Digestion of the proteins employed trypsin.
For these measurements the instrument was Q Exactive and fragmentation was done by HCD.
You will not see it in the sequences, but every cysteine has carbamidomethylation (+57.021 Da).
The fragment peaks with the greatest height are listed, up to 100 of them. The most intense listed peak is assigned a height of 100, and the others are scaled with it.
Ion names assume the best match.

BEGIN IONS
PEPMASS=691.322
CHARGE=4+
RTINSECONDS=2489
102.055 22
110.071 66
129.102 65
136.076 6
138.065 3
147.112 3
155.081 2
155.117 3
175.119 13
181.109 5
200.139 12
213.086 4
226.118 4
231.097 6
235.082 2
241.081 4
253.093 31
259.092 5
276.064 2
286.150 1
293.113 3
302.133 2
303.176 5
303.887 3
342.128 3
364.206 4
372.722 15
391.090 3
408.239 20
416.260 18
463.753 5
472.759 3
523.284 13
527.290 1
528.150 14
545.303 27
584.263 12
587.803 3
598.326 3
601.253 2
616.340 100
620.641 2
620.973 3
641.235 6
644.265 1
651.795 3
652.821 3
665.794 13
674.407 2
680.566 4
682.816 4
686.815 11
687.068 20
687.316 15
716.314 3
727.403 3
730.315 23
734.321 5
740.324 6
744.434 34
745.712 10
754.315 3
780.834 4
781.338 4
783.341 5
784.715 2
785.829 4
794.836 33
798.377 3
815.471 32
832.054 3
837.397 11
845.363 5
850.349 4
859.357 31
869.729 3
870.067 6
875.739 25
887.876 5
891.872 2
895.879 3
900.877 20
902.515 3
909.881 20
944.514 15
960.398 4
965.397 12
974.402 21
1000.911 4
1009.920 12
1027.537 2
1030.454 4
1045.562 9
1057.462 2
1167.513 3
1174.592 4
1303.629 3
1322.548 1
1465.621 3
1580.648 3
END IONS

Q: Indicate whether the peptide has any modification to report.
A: None.

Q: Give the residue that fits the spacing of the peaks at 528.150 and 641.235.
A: A residue mass of 113.084, that of leucine or isoleucine (L/I), matches the observed gap of 113.085.

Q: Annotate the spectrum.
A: y1 at 175.12 | y2 at 303.18 | y3 at 416.26 | y4 at 545.30 | y5 at 616.34 | y6 at 744.43 | y6^2+ at 372.72 | y7 at 815.47 | y7^2+ at 408.24 | y8 at 944.51 | y8^2+ at 472.76 | y9 at 1045.56 | y9^2+ at 523.28 | y10^2+ at 587.80 | y13^2+ at 798.38 | y18^3+ at 745.71 | y20^3+ at 837.40 | y21^3+ at 875.74 | b2 at 253.09 | b4 at 528.15 | b5 at 641.24 | b6 at 754.32 | b9 at 1167.51 | b9^2+ at 584.26 | b10^2+ at 665.79 | b11^2+ at 730.32 | b12^2+ at 794.84 | b13^2+ at 859.36 | b14^2+ at 909.88 | b15^2+ at 974.40 | b16^2+ at 1009.92 | b17^3+ at 716.31 | y2-17 at 286.15 | y4-18 at 527.29 | y5-18 at 598.33 | y6-17 at 727.40 | y6-17^2+ at 364.21 | y8-18^2+ at 463.75 | b2-18 at 235.08 | b12-18^2+ at 785.83 | b13-18^2+ at 850.35 | b14-18^2+ at 900.88 | b15-18^2+ at 965.40 | b16-18^2+ at 1000.91 | parent-18^4+ at 686.82 | parent-17^4+ at 687.07 | int. AK at 200.14 | int. ET-18 at 213.09 | int. ET at 231.10 | int. EE-18 at 241.08 | int. EE at 259.09 | int. DC at 276.06 | int. YE at 293.11 | int. TEA at 302.13 | int. DCD at 391.09 | immonium E at 102.06 | immonium H at 110.07 | immonium Y at 136.08 | parent-17^4+ 13C at 687.32

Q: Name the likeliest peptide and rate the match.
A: {"HDCDLLREQYEEETEAKAELQR": "almost certain, 99%"}